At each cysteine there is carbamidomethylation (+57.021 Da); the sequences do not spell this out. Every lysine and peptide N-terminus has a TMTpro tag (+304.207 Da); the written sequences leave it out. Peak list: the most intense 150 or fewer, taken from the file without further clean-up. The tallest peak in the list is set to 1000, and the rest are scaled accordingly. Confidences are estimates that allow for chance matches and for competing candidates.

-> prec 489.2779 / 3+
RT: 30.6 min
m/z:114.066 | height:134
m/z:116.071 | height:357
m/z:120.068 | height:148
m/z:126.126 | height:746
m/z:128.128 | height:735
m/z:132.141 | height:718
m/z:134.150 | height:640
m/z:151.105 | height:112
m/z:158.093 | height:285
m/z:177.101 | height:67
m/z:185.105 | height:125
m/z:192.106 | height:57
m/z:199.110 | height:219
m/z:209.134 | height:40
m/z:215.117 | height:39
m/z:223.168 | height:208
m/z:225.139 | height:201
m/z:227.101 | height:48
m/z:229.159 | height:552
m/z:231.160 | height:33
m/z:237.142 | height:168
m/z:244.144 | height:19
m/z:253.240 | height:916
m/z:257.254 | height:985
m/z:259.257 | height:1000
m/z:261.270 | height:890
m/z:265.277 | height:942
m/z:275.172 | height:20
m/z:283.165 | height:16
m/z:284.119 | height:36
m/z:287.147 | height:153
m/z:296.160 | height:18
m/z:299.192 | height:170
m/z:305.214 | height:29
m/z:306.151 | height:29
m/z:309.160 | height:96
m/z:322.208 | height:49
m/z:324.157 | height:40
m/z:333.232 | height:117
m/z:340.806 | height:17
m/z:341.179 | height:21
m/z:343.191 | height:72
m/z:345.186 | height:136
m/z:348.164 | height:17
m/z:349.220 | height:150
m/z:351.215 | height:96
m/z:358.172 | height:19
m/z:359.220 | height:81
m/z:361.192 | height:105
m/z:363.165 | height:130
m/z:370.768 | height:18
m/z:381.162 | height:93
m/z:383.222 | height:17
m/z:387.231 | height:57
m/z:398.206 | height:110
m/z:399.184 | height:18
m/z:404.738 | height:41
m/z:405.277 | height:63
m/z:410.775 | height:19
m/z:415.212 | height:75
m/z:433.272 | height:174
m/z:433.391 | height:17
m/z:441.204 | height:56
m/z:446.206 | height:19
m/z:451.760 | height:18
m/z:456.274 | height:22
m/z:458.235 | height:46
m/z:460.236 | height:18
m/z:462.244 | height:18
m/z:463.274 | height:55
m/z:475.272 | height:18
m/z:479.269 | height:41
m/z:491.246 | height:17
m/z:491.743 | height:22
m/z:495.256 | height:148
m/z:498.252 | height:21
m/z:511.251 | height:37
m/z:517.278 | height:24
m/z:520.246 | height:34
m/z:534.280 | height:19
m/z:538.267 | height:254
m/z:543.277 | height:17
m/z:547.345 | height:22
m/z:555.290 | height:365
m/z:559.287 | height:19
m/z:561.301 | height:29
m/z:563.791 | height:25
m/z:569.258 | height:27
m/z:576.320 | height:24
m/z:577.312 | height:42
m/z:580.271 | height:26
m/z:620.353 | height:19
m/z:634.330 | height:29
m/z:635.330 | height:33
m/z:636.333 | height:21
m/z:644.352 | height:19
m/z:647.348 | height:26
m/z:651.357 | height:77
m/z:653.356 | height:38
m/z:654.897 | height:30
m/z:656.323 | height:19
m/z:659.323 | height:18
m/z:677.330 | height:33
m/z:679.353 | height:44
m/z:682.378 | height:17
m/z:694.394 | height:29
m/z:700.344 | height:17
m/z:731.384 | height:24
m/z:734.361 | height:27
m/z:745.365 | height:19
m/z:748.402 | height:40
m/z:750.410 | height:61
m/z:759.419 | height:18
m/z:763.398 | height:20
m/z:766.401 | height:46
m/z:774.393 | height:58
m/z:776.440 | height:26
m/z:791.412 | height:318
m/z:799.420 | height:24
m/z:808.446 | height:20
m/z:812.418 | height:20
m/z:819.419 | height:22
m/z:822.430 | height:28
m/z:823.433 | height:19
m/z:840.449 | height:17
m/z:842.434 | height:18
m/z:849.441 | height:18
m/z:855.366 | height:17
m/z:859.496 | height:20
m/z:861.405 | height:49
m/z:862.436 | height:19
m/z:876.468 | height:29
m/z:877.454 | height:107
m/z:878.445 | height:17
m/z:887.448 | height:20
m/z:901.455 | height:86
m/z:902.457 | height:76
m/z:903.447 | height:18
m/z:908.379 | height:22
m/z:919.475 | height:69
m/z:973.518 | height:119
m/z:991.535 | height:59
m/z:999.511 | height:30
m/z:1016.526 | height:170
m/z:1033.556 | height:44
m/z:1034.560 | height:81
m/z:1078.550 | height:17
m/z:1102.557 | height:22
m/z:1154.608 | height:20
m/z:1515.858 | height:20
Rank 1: QPQPRPPEGR (good, 90%)
Modified residues: only the fixed ones; Molecular formula: C57[13C]7H105N19[15N]2O18; Calculated monoisotopic mass: 1464.8122 Da; Error: -0.2 ppm; Share of listed intensity explained: 29%; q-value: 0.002; Source protein: Methionine--tRNA ligase, cytoplasmic (Mars1, G3HW44); Residues: 205-214; Measured neutral mass: 1464.812 Da
Annotated peaks: reporter at 126.126 | reporter at 128.128 | reporter at 132.141 | reporter at 134.150 | y1-17 at 158.093 | y2-17 at 215.117 | cleaved tag at 305.214 | a1 at 405.277 | b1 at 433.272 | y4-17 at 441.204 | b5^2 at 456.274 | y4 at 458.235 | y8-17^2 at 460.236 | y9^2 at 517.278 | y5-17 at 538.267 | y5 at 555.290 | y7-17 at 791.412 | y7 at 808.446 | y8-17 at 919.475 | y9-17 at 1016.526 | y9 at 1033.556

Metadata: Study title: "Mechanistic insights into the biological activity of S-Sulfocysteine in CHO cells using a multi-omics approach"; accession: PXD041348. Sampled organism(s): Cricetulus griseus. Cell pellets lysed in RIPA, reduced/alkylated, on-bead trypsin digestion (KingFisher), TMTpro 16plex labeling, mixed, high-pH reversed-phase fractionation; nanoLC on Aurora C18 column with timsTOF Pro in DDA-PASEF positive mode. Recorded for this sample: run type: fraction series; strain: CHO-K1 GS; material: cells; extract: tryptic peptides, high pH reversed-phase fraction; fraction: fraction 2. Digestion enzyme: trypsin. What were the spectra measured on? timsTOF Pro.